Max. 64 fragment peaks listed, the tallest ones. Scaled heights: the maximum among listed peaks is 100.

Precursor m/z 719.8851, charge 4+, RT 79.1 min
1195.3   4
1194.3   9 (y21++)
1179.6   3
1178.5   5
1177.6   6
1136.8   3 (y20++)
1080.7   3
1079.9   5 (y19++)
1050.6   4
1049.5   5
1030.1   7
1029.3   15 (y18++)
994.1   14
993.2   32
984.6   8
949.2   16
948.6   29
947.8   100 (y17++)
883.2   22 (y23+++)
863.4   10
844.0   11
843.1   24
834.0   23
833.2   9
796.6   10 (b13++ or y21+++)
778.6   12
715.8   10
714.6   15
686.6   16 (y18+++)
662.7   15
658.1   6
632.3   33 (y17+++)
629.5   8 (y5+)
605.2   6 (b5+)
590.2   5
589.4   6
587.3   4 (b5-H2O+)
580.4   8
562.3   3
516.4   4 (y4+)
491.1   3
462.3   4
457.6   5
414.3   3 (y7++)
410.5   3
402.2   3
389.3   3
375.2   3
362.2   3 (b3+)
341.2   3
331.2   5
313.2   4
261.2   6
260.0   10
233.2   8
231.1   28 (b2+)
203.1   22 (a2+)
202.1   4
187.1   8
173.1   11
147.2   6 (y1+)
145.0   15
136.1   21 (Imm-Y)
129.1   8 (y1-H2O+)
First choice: TEMQDNTYPEILRSNLGSVVLQLKK
How sure: secure
Theoretical neutral mass: 2875.5113 Da
Mass error: -0.0 ppm
Matched intensity: 45%
Bonds covered: 11 of 24
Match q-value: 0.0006
Source protein: ATP-dependent RNA helicase DHX15 (Dhx15, O35286)
Protein positions: 492-516
Observed mass: 2875.511 Da

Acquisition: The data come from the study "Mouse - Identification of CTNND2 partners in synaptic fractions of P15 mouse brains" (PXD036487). Organism: Mus musculus. Proteolytic enzyme: trypsin. Spectra were acquired by HCD fragmentation; the instrument was Orbitrap Fusion. Fragment tolerance: 0.5 m/z.